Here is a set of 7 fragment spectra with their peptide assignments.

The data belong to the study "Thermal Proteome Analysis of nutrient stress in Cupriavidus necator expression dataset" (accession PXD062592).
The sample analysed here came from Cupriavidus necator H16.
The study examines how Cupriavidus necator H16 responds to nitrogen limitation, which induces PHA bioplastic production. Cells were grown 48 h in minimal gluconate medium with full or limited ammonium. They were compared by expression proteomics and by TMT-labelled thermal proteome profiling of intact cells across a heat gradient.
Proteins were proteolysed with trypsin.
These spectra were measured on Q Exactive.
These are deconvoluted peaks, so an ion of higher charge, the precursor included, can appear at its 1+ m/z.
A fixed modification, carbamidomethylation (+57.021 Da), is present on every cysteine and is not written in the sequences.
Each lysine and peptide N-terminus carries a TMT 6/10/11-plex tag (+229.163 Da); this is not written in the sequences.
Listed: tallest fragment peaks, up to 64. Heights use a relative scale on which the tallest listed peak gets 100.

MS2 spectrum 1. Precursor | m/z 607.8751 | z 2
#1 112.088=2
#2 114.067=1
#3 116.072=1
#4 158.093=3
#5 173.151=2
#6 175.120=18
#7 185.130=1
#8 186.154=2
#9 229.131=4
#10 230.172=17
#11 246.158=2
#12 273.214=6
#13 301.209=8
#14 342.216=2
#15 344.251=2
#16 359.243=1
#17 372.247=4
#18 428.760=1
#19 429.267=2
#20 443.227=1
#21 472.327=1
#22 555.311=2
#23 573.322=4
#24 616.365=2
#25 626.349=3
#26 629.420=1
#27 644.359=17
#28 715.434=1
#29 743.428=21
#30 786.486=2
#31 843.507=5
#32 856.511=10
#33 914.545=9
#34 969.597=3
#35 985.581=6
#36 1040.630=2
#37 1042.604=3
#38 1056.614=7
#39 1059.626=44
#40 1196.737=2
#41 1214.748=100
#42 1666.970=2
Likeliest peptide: AAGGSAVLLAR (prob. 0.99)
PTMs: only the fixed ones | Monoisotopic mass: 1213.7346 Da | Intensity explained: 77% | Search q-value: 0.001 | Measured neutral mass: 1213.736 Da
Peaks accounted for:
#1 112.088=2 immonium R-NH3
#2 114.067=1 none
#3 116.072=1 none
#4 158.093=3 y(1)-NH3
#5 173.151=2 none
#6 175.120=18 y(1)
#7 185.130=1 none
#8 186.154=2 none
#9 229.131=4 y(2)-NH3
#10 230.172=17 intact tag
#11 246.158=2 y(2)
#12 273.214=6 a(1)
#13 301.209=8 b(1)
#14 342.216=2 y(3)-NH3
#15 344.251=2 a(2)
#16 359.243=1 y(3)
#17 372.247=4 b(2)
#18 428.760=1 none
#19 429.267=2 b(3)
#20 443.227=1 none
#21 472.327=1 y(4)
#22 555.311=2 b(5)-H2O
#23 573.322=4 b(5)
#24 616.365=2 a(6)
#25 626.349=3 b(6)-H2O
#26 629.420=1 none
#27 644.359=17 b(6)
#28 715.434=1 a(7)
#29 743.428=21 b(7)
#30 786.486=2 y(8)
#31 843.507=5 y(9)
#32 856.511=10 b(8)
#33 914.545=9 y(10)
#34 969.597=3 b(9)
#35 985.581=6 none
#36 1040.630=2 b(10)
#37 1042.604=3 none
#38 1056.614=7 none
#39 1059.626=44 none
#40 1196.737=2 none
#41 1214.748=100 precursor
#42 1666.970=2 none

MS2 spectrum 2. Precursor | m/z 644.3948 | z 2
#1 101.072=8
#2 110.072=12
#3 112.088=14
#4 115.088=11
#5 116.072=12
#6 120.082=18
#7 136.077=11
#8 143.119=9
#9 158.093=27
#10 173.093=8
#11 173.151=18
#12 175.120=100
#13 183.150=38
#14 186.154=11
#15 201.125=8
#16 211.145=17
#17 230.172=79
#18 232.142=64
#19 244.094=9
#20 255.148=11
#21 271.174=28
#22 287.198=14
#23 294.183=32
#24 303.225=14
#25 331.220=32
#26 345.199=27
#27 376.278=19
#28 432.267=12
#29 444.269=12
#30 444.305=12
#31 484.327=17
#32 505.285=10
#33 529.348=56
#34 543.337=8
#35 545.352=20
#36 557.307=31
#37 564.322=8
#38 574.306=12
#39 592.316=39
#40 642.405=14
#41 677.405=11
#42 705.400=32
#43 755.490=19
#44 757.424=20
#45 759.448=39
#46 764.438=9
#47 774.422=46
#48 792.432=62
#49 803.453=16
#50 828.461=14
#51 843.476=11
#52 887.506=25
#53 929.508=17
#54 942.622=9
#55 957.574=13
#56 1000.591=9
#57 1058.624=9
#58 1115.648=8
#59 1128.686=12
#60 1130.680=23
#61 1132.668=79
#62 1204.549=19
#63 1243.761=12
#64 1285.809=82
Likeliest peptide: TTLVDQLLR (prob. 0.99)
PTMs: only the fixed ones | Monoisotopic mass: 1286.7761 Da | Intensity explained: 32% | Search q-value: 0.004 | Measured neutral mass: 1286.775 Da
Peaks accounted for:
#1 101.072=8 immonium Q
#2 110.072=12 none
#3 112.088=14 immonium R-NH3
#4 115.088=11 none
#5 116.072=12 none
#6 120.082=18 none
#7 136.077=11 none
#8 143.119=9 none
#9 158.093=27 y(1)-NH3
#10 173.093=8 none
#11 173.151=18 none
#12 175.120=100 y(1)
#13 183.150=38 none
#14 186.154=11 none
#15 201.125=8 none
#16 211.145=17 none
#17 230.172=79 intact tag
#18 232.142=64 none
#19 244.094=9 none
#20 255.148=11 none
#21 271.174=28 y(2)-NH3
#22 287.198=14 none
#23 294.183=32 none
#24 303.225=14 a(1)
#25 331.220=32 b(1)
#26 345.199=27 none
#27 376.278=19 none
#28 432.267=12 b(2)
#29 444.269=12 none
#30 444.305=12 none
#31 484.327=17 none
#32 505.285=10 none
#33 529.348=56 y(4)
#34 543.337=8 none
#35 545.352=20 b(3)
#36 557.307=31 none
#37 564.322=8 none
#38 574.306=12 none
#39 592.316=39 none
#40 642.405=14 none
#41 677.405=11 none
#42 705.400=32 none
#43 755.490=19 none
#44 757.424=20 none
#45 759.448=39 b(5)
#46 764.438=9 none
#47 774.422=46 none
#48 792.432=62 none
#49 803.453=16 none
#50 828.461=14 none
#51 843.476=11 none
#52 887.506=25 b(6)
#53 929.508=17 none
#54 942.622=9 none
#55 957.574=13 y(8)
#56 1000.591=9 b(7)
#57 1058.624=9 none
#58 1115.648=8 none
#59 1128.686=12 none
#60 1130.680=23 none
#61 1132.668=79 none
#62 1204.549=19 none
#63 1243.761=12 none
#64 1285.809=82 none

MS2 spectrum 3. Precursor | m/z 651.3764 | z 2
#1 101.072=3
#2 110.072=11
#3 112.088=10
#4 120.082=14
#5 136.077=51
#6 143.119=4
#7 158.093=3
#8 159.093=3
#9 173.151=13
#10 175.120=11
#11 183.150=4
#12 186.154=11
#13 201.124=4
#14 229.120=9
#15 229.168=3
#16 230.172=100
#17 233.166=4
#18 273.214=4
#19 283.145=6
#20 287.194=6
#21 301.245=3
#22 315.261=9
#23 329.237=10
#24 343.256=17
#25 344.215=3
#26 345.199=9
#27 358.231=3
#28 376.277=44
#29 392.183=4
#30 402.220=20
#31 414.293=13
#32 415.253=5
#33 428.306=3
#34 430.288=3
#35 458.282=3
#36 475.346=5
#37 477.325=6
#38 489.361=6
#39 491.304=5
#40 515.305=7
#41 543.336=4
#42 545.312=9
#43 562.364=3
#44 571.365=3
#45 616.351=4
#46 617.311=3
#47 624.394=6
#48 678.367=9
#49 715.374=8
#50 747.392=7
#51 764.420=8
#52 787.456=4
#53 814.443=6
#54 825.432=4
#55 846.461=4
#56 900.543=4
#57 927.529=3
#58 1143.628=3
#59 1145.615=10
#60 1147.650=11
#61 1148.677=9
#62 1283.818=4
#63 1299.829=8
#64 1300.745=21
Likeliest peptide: GDLYFTK (prob. 0.99)
PTMs: only the fixed ones | Monoisotopic mass: 1300.7433 Da | Intensity explained: 46% | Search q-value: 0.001 | Measured neutral mass: 1300.738 Da
Peaks accounted for:
#1 101.072=3 none
#2 110.072=11 none
#3 112.088=10 none
#4 120.082=14 immonium F
#5 136.077=51 immonium Y
#6 143.119=4 none
#7 158.093=3 none
#8 159.093=3 none
#9 173.151=13 none
#10 175.120=11 none
#11 183.150=4 none
#12 186.154=11 none
#13 201.124=4 none
#14 229.120=9 none
#15 229.168=3 none
#16 230.172=100 intact tag
#17 233.166=4 none
#18 273.214=4 none
#19 283.145=6 none
#20 287.194=6 b(1)
#21 301.245=3 none
#22 315.261=9 none
#23 329.237=10 none
#24 343.256=17 none
#25 344.215=3 none
#26 345.199=9 none
#27 358.231=3 none
#28 376.277=44 y(1)
#29 392.183=4 internal-DLY
#30 402.220=20 b(2)
#31 414.293=13 none
#32 415.253=5 none
#33 428.306=3 none
#34 430.288=3 none
#35 458.282=3 none
#36 475.346=5 none
#37 477.325=6 y(2)
#38 489.361=6 none
#39 491.304=5 none
#40 515.305=7 b(3)
#41 543.336=4 none
#42 545.312=9 none
#43 562.364=3 none
#44 571.365=3 none
#45 616.351=4 none
#46 617.311=3 none
#47 624.394=6 y(3)
#48 678.367=9 b(4)
#49 715.374=8 none
#50 747.392=7 none
#51 764.420=8 none
#52 787.456=4 y(4)
#53 814.443=6 none
#54 825.432=4 b(5)
#55 846.461=4 none
#56 900.543=4 y(5)
#57 927.529=3 none
#58 1143.628=3 none
#59 1145.615=10 none
#60 1147.650=11 none
#61 1148.677=9 none
#62 1283.818=4 none
#63 1299.829=8 none
#64 1300.745=21 none

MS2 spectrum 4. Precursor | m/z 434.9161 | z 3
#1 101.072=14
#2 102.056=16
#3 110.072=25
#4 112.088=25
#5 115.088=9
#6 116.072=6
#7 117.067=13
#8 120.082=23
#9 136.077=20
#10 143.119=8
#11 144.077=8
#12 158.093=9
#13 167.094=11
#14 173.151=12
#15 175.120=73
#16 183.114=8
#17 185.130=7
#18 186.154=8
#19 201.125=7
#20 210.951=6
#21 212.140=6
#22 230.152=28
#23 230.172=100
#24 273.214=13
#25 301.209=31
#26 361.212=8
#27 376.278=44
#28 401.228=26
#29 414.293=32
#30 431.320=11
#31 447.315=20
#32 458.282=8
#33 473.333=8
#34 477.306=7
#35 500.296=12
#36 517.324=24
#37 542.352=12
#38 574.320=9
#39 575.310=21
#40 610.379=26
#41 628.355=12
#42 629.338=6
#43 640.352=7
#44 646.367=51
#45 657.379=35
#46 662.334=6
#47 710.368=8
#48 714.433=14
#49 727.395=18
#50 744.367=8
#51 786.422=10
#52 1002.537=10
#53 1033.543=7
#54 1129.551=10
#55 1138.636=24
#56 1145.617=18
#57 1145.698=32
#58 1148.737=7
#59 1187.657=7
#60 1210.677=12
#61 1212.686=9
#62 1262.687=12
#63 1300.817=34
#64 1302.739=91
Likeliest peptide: ALQDEVSRR (prob. 0.99)
PTMs: only the fixed ones | Monoisotopic mass: 1301.7255 Da | Intensity explained: 52% | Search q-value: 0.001 | Measured neutral mass: 1301.726 Da
Peaks accounted for:
#1 101.072=14 immonium Q
#2 102.056=16 immonium E
#3 110.072=25 none
#4 112.088=25 immonium R-NH3
#5 115.088=9 none
#6 116.072=6 none
#7 117.067=13 none
#8 120.082=23 none
#9 136.077=20 none
#10 143.119=8 none
#11 144.077=8 none
#12 158.093=9 y(1)-NH3
#13 167.094=11 none
#14 173.151=12 none
#15 175.120=73 y(1)
#16 183.114=8 none
#17 185.130=7 none
#18 186.154=8 none
#19 201.125=7 none
#20 210.951=6 none
#21 212.140=6 none
#22 230.152=28 none
#23 230.172=100 intact tag
#24 273.214=13 a(1)
#25 301.209=31 b(1)
#26 361.212=8 none
#27 376.278=44 none
#28 401.228=26 y(3)-NH3
#29 414.293=32 b(2)
#30 431.320=11 none
#31 447.315=20 none
#32 458.282=8 none
#33 473.333=8 none
#34 477.306=7 none
#35 500.296=12 y(4)-NH3
#36 517.324=24 y(4)
#37 542.352=12 b(3)
#38 574.320=9 none
#39 575.310=21 none
#40 610.379=26 none
#41 628.355=12 y(5)-H2O
#42 629.338=6 y(5)-NH3
#43 640.352=7 b(4)-NH3
#44 646.367=51 y(5)
#45 657.379=35 b(4)
#46 662.334=6 none
#47 710.368=8 none
#48 714.433=14 none
#49 727.395=18 none
#50 744.367=8 y(6)-NH3
#51 786.422=10 b(5)
#52 1002.537=10 y(8)
#53 1033.543=7 none
#54 1129.551=10 none
#55 1138.636=24 none
#56 1145.617=18 none
#57 1145.698=32 none
#58 1148.737=7 none
#59 1187.657=7 none
#60 1210.677=12 none
#61 1212.686=9 none
#62 1262.687=12 none
#63 1300.817=34 none
#64 1302.739=91 precursor

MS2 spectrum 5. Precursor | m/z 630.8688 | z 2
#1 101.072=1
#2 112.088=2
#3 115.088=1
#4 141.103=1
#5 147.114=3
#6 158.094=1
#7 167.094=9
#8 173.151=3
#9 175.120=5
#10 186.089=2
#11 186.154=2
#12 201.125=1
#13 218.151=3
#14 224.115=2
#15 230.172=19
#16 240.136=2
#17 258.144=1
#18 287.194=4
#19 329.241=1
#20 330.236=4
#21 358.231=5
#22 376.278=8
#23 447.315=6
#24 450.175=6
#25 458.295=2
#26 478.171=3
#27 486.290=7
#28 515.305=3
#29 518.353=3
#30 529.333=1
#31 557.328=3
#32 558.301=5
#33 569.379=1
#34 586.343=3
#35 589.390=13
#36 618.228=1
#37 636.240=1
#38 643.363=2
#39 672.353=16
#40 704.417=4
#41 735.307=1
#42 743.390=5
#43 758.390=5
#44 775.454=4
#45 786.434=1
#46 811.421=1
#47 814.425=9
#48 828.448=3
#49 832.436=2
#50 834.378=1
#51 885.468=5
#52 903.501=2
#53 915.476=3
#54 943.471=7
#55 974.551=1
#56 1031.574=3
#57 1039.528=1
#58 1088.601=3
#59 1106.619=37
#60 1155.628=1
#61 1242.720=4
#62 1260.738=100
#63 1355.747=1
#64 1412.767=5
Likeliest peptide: GAQADAAAK (prob. 0.99)
PTMs: only the fixed ones | Monoisotopic mass: 1259.7239 Da | Intensity explained: 60% | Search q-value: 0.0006 | Measured neutral mass: 1259.723 Da
Peaks accounted for:
#1 101.072=1 immonium Q
#2 112.088=2 none
#3 115.088=1 none
#4 141.103=1 none
#5 147.114=3 none
#6 158.094=1 none
#7 167.094=9 none
#8 173.151=3 none
#9 175.120=5 none
#10 186.089=2 none
#11 186.154=2 none
#12 201.125=1 none
#13 218.151=3 none
#14 224.115=2 none
#15 230.172=19 intact tag
#16 240.136=2 none
#17 258.144=1 none
#18 287.194=4 b(1)
#19 329.241=1 none
#20 330.236=4 a(2)
#21 358.231=5 b(2)
#22 376.278=8 y(1)
#23 447.315=6 y(2)
#24 450.175=6 none
#25 458.295=2 a(3)
#26 478.171=3 none
#27 486.290=7 b(3)
#28 515.305=3 none
#29 518.353=3 y(3)
#30 529.333=1 a(4)
#31 557.328=3 b(4)
#32 558.301=5 none
#33 569.379=1 none
#34 586.343=3 none
#35 589.390=13 y(4)
#36 618.228=1 none
#37 636.240=1 none
#38 643.363=2 none
#39 672.353=16 b(5)
#40 704.417=4 y(5)
#41 735.307=1 none
#42 743.390=5 b(6)
#43 758.390=5 none
#44 775.454=4 y(6)
#45 786.434=1 a(7)
#46 811.421=1 none
#47 814.425=9 b(7)
#48 828.448=3 none
#49 832.436=2 none
#50 834.378=1 none
#51 885.468=5 b(8)
#52 903.501=2 none
#53 915.476=3 none
#54 943.471=7 none
#55 974.551=1 y(8)
#56 1031.574=3 none
#57 1039.528=1 none
#58 1088.601=3 none
#59 1106.619=37 none
#60 1155.628=1 none
#61 1242.720=4 none
#62 1260.738=100 precursor
#63 1355.747=1 none
#64 1412.767=5 none

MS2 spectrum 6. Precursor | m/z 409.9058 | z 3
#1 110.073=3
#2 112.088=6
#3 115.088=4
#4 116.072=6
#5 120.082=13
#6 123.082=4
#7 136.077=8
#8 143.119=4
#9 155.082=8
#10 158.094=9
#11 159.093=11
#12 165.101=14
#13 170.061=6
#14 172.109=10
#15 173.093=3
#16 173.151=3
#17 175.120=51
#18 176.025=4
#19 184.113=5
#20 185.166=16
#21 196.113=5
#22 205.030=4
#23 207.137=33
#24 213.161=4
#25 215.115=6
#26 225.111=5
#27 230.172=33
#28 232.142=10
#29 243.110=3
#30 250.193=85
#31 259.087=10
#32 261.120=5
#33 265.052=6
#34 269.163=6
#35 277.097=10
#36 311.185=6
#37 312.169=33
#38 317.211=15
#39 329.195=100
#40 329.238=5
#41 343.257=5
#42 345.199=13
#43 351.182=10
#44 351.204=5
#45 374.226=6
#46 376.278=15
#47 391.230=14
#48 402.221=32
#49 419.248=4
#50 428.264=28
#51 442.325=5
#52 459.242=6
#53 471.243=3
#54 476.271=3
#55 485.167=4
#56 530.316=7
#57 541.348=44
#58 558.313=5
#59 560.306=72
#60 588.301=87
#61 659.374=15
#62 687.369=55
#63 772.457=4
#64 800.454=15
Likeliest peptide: DGWVLVPGR (prob. 0.99)
PTMs: only the fixed ones | Monoisotopic mass: 1226.6974 Da | Intensity explained: 66% | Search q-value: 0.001 | Measured neutral mass: 1226.696 Da
Peaks accounted for:
#1 110.073=3 none
#2 112.088=6 immonium R-NH3
#3 115.088=4 none
#4 116.072=6 none
#5 120.082=13 none
#6 123.082=4 none
#7 136.077=8 none
#8 143.119=4 none
#9 155.082=8 internal-PG
#10 158.094=9 y(1)-NH3
#11 159.093=11 immonium W
#12 165.101=14 y(3)++
#13 170.061=6 none
#14 172.109=10 none
#15 173.093=3 none
#16 173.151=3 none
#17 175.120=51 y(1)
#18 176.025=4 none
#19 184.113=5 none
#20 185.166=16 internal-VL-CO
#21 196.113=5 none
#22 205.030=4 none
#23 207.137=33 none
#24 213.161=4 internal-VL
#25 215.115=6 y(2)-NH3
#26 225.111=5 none
#27 230.172=33 intact tag
#28 232.142=10 y(2)
#29 243.110=3 none
#30 250.193=85 none
#31 259.087=10 none
#32 261.120=5 none
#33 265.052=6 none
#34 269.163=6 none
#35 277.097=10 none
#36 311.185=6 y(3)-H2O
#37 312.169=33 y(3)-NH3
#38 317.211=15 none
#39 329.195=100 y(3)
#40 329.238=5 none
#41 343.257=5 none
#42 345.199=13 b(1)
#43 351.182=10 none
#44 351.204=5 none
#45 374.226=6 a(2)
#46 376.278=15 none
#47 391.230=14 none
#48 402.221=32 b(2)
#49 419.248=4 none
#50 428.264=28 y(4)
#51 442.325=5 none
#52 459.242=6 none
#53 471.243=3 none
#54 476.271=3 none
#55 485.167=4 none
#56 530.316=7 none
#57 541.348=44 y(5)
#58 558.313=5 none
#59 560.306=72 a(3)
#60 588.301=87 b(3)
#61 659.374=15 a(4)
#62 687.369=55 b(4)
#63 772.457=4 a(5)
#64 800.454=15 b(5)

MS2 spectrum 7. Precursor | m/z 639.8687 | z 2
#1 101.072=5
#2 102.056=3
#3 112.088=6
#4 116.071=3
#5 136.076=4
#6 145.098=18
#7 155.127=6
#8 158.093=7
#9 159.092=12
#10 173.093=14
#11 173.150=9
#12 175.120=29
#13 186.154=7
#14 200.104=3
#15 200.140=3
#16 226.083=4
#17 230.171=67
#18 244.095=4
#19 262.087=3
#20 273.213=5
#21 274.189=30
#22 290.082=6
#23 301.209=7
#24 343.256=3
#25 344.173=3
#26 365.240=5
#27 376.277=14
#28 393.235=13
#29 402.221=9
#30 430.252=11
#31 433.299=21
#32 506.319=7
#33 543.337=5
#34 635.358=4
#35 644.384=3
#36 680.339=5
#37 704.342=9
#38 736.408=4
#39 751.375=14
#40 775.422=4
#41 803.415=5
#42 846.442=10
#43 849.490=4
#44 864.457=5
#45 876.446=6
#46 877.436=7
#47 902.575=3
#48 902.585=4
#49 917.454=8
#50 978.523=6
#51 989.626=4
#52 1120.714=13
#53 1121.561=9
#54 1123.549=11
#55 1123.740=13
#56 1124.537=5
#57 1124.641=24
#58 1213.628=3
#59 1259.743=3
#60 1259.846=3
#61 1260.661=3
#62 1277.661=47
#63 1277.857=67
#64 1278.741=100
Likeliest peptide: AELTSDGK (prob. 0.90)
PTMs: only the fixed ones | Monoisotopic mass: 1277.7233 Da | Intensity explained: 34% | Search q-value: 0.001 | Measured neutral mass: 1277.723 Da
Peaks accounted for:
#1 101.072=5 none
#2 102.056=3 immonium E
#3 112.088=6 none
#4 116.071=3 none
#5 136.076=4 none
#6 145.098=18 none
#7 155.127=6 none
#8 158.093=7 none
#9 159.092=12 none
#10 173.093=14 none
#11 173.150=9 none
#12 175.120=29 none
#13 186.154=7 none
#14 200.104=3 none
#15 200.140=3 none
#16 226.083=4 none
#17 230.171=67 intact tag
#18 244.095=4 none
#19 262.087=3 none
#20 273.213=5 a(1)
#21 274.189=30 none
#22 290.082=6 none
#23 301.209=7 b(1)
#24 343.256=3 none
#25 344.173=3 none
#26 365.240=5 none
#27 376.277=14 y(1)
#28 393.235=13 none
#29 402.221=9 none
#30 430.252=11 b(2)
#31 433.299=21 y(2)
#32 506.319=7 none
#33 543.337=5 b(3)
#34 635.358=4 y(4)
#35 644.384=3 b(4)
#36 680.339=5 none
#37 704.342=9 none
#38 736.408=4 y(5)
#39 751.375=14 none
#40 775.422=4 none
#41 803.415=5 none
#42 846.442=10 b(6)
#43 849.490=4 y(6)
#44 864.457=5 none
#45 876.446=6 none
#46 877.436=7 none
#47 902.575=3 none
#48 902.585=4 none
#49 917.454=8 none
#50 978.523=6 none
#51 989.626=4 none
#52 1120.714=13 none
#53 1121.561=9 none
#54 1123.549=11 none
#55 1123.740=13 none
#56 1124.537=5 none
#57 1124.641=24 none
#58 1213.628=3 none
#59 1259.743=3 none
#60 1259.846=3 none
#61 1260.661=3 none
#62 1277.661=47 none
#63 1277.857=67 none
#64 1278.741=100 precursor